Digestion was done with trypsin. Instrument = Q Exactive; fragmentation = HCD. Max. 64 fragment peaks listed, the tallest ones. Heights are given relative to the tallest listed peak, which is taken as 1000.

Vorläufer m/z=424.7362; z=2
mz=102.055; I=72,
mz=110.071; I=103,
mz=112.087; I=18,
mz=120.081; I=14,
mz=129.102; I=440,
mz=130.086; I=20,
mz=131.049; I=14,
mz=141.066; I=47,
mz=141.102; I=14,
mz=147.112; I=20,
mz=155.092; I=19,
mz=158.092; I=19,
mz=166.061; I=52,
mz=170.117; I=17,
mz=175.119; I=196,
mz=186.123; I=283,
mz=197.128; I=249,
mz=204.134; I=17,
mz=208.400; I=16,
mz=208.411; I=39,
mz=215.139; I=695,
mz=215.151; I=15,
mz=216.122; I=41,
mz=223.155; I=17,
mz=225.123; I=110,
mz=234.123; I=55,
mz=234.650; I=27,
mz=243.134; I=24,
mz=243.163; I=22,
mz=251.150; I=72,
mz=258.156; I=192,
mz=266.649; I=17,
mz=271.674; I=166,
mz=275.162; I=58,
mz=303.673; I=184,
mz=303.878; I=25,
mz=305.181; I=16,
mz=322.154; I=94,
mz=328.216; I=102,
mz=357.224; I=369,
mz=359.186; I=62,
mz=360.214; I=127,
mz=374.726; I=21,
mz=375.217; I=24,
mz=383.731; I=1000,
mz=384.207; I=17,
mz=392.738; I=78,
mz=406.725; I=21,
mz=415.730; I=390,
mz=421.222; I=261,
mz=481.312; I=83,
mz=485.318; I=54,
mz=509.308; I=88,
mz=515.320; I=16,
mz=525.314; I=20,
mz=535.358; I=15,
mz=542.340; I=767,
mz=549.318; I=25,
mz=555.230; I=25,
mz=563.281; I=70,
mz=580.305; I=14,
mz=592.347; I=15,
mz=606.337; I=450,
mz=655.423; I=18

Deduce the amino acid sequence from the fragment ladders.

Since the precursor at m/z 424.7362 has charge 2+, its neutral mass is 847.458 Da.

y ladder (C-terminus first), start = water + proton (19.018):
y1 175.119: +156.101 = R
y2 322.154: +147.035 = M(+15.99)
y3 421.222: +99.068 = V
y4 549.318: +128.096 = K
y5 606.337: +57.019 = G
Taking the last y ion from MH+ leaves 242.13 = a gap consistent with E + L/I, or K + N

So far the sequence reads <gap 242.13>GKVM[Oxidation]R, with masses in place of the unread parts.

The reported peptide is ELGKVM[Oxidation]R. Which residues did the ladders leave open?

242.13: EL, 242.127 by calculation
Calculated mass 847.459 Da; observed 847.458 Da.

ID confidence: confident
Peak annotations:
a1+ 102.055
imm R-NH3 112.087
y1-NH3+ 158.092
y1+ 175.119
a2+ 215.139
b2-H2O+ 225.123
b2+ 243.134
y4-CH4SO++ 243.163
y2-CH4SO+ 258.156
y4-NH3++ 266.649
y5-CH4SO++ 271.674
y4++ 275.162
y5++ 303.673
y2+ 322.154
y6-CH4SO++ 328.216
y3-CH4SO+ 357.224
y6++ 360.214
precursor-CH4SO++ 392.738
precursor-H2O++ 415.730
y3+ 421.222
y4-CH4SO+ 485.318
b5-H2O+ 509.308
y5-CH4SO+ 542.340
y4+ 549.318
y5+ 606.337
y6-CH4SO+ 655.423